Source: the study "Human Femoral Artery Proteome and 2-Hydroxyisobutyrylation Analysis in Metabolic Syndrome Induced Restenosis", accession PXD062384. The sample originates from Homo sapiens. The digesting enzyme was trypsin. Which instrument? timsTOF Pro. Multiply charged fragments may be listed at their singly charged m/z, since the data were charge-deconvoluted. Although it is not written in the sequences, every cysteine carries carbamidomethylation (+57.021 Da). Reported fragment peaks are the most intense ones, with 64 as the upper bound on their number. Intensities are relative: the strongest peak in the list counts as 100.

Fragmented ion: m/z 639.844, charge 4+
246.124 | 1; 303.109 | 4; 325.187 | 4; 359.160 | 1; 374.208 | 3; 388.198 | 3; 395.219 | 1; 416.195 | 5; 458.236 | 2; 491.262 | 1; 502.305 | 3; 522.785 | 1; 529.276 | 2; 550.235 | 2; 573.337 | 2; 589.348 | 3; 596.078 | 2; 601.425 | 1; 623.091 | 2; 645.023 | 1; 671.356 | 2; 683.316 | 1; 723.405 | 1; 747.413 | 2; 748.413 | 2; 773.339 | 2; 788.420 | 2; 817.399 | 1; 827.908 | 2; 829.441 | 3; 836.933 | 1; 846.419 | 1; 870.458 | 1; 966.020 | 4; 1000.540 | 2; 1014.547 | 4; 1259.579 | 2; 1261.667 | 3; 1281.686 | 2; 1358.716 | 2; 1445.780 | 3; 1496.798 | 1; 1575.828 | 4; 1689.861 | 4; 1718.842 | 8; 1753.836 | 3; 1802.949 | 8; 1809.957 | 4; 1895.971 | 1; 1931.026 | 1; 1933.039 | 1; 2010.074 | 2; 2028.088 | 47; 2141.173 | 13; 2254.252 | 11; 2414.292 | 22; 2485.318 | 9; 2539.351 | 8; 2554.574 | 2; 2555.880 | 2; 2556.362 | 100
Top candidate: no reliable match